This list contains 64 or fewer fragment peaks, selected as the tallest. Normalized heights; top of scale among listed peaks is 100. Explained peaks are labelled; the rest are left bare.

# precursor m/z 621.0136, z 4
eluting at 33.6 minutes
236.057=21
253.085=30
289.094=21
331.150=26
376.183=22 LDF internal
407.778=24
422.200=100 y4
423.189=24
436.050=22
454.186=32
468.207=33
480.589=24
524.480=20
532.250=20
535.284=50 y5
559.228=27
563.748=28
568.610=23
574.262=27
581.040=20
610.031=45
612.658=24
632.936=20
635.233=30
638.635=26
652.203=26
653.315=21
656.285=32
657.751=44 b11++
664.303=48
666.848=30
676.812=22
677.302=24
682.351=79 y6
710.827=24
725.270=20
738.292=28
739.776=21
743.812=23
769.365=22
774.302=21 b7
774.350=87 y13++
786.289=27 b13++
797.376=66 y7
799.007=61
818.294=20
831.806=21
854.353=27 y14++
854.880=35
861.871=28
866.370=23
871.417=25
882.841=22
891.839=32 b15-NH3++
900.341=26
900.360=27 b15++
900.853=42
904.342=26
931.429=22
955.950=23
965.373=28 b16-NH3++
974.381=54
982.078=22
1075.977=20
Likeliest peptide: SDKGEEQC[+57.0215]QDHQELDFISGMK
Assignment confidence: 0.90
Lower-ranked matches: nothing close
Mods: carbamidomethylation on C8
Share of listed intensity explained: 31%
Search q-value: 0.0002

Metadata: The digestion used trypsin. The peptides were measured on timsTOF Pro.